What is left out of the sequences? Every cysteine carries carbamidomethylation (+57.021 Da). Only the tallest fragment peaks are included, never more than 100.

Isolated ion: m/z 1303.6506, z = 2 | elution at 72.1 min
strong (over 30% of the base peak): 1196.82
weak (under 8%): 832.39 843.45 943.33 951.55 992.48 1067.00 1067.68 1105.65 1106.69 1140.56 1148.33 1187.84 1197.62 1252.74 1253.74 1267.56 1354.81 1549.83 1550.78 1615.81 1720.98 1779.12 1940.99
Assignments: 992.48 [y_8]; 1105.65 [y_9]; 1106.69 [y_9 13C]; 1187.84 [y_22-H2O++]; 1196.82 [y_22++]; 1252.74 [y_10]; 1253.74 [y_10 13C]; 1549.83 [y_13]; 1550.78 [y_13 13C]; 1940.99 [y_17]
Peptide: DVPPGTVYGGNPAEFICTTEQLIK (confidence 0.90)
Chemical formula: C116H180N28O38S
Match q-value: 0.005
Source protein: Transferase (PP_3134, Q88I67)
Species: Pseudomonas putida
Neutral mass: 2605.287 Da

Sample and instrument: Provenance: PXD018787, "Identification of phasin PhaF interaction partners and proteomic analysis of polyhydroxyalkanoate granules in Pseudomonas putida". Sample species: Pseudomonas putida KT2440. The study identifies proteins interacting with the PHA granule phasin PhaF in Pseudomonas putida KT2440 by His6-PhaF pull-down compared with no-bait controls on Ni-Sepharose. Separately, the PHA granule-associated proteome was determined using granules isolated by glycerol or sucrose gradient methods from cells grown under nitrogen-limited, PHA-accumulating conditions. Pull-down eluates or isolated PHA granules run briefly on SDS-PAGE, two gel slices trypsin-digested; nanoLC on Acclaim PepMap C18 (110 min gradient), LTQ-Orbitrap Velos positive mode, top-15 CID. Recorded for this sample: strain: KT2440; material: PHA granules; medium: M63 nitrogen-limited minimal medium with 15 mM sodium octanoate; time: 24 hours; extract: sucrose gradient granule isolation. Cleavage enzyme: trypsin. Note that the data were acquired on LTQ Orbitrap Velos with CID fragmentation. Fragment tolerance: 0.5 m/z.